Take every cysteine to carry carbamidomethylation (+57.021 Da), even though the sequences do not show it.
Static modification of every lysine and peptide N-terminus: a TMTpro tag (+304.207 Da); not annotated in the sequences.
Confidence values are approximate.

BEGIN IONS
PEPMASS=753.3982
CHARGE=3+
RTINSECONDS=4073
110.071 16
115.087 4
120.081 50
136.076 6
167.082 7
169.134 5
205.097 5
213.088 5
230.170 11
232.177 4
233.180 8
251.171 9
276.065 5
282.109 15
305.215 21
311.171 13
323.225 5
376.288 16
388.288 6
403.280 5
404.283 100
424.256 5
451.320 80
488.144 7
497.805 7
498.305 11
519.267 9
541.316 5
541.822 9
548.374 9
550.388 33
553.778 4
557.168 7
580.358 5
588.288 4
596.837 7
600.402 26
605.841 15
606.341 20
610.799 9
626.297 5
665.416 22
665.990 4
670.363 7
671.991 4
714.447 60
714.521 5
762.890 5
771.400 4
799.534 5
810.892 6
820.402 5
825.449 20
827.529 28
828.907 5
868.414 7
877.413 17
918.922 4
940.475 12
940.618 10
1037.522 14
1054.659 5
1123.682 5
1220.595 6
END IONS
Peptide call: VPVNLLNS(+79.97)PDCDVK, secure, 99%
Elemental formula: C83[13C]14H163N20[15N]4O32PS
Theoretical neutral mass: 2257.1675 Da
Precursor error: +2.3 ppm
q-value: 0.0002
Protein's organism: Homo sapiens
Neutral mass: 2257.173 Da
Residues the ladder does not order: P2-V3
Marked peaks:
m/z 404.283: b1
m/z 451.320: y1
m/z 714.447: b4
m/z 550.388: y2
m/z 827.529: b5
m/z 600.402: b3
m/z 665.416: y3
m/z 305.215: intact tag
m/z 825.449: y4
m/z 376.288: a1
m/z 1037.522: y6
m/z 311.171: internal PVN
m/z 940.475: y5
m/z 940.618: b6
m/z 519.267: y6++
m/z 610.799: y8-H3PO4++
m/z 488.144: internal PDCD
m/z 1220.595: y8-H3PO4
m/z 213.088: internal PD
m/z 276.065: internal DC
m/z 424.256: internal PVNL
m/z 799.534: a5
m/z 1054.659: b7
m/z 1123.682: b8-H3PO4
m/z 553.778: y7-H3PO4++

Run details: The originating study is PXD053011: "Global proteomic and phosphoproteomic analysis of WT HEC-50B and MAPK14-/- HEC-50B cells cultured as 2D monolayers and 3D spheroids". Organism(s): Homo sapiens. Enzyme used for proteolysis: trypsin. MS2 spectra: HCD, acquired on Orbitrap Exploris 480.